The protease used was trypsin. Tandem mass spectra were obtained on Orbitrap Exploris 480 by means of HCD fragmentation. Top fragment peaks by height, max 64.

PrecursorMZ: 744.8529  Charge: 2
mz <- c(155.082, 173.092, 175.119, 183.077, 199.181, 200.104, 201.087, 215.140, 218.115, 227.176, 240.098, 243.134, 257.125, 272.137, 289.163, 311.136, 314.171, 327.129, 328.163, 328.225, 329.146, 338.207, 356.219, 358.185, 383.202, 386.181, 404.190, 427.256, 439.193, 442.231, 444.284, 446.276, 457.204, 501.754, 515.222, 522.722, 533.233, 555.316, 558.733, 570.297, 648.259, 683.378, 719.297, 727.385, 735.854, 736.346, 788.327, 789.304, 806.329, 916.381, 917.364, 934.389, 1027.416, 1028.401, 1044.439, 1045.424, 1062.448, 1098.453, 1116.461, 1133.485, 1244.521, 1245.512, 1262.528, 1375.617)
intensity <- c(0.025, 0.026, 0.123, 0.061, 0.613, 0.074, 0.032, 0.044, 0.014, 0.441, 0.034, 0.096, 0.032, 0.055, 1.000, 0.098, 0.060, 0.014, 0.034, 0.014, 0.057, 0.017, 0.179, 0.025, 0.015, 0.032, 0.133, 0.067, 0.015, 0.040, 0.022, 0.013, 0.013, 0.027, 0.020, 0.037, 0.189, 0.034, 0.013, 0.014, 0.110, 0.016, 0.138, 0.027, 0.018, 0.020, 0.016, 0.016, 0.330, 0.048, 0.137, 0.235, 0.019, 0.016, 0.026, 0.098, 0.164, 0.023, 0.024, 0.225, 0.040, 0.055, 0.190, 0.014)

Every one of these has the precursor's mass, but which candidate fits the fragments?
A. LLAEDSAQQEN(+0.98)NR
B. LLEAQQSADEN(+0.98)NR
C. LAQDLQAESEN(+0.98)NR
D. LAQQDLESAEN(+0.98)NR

Answer: B (LLEAQQSADEN(+0.98)NR).

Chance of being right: 99%
Annotated peaks: 175.119 -> y1; 289.163 -> y2; 404.190 -> y3; 533.233 -> y4; 648.259 -> y5; 719.297 -> y6; 806.329 -> y7; 934.389 -> y8; 1062.448 -> y9; 1133.485 -> y10; 1262.528 -> y11; 1375.617 -> y12; 227.176 -> b2; 356.219 -> b3; 427.256 -> b4; 555.316 -> b5; 683.378 -> b6; 272.137 -> y2-17; 386.181 -> y3-18; 515.222 -> y4-18; 789.304 -> y7-17; 916.381 -> y8-18; 917.364 -> y8-17; 1044.439 -> y9-18; 1045.424 -> y9-17; 522.722 -> y9-18^2+; 1116.461 -> y10-17; 558.733 -> y10-17^2+; 1244.521 -> y11-18; 338.207 -> b3-18; 199.181 -> a2; 328.225 -> a3; 736.346 -> precursor-17^2+; 173.092 -> int(EA-28); 183.077 -> int(EA-18); 200.104 -> int(AQ); 201.087 -> int(EA); 215.140 -> int(LE-28); 243.134 -> int(LE); 257.125 -> int(QQ); 311.136 -> int(EAQ-18); 314.171 -> int(LEA); 328.163 -> int(AQQ); 329.146 -> int(EAQ); 442.231 -> int(LEAQ); 457.204 -> int(EAQQ)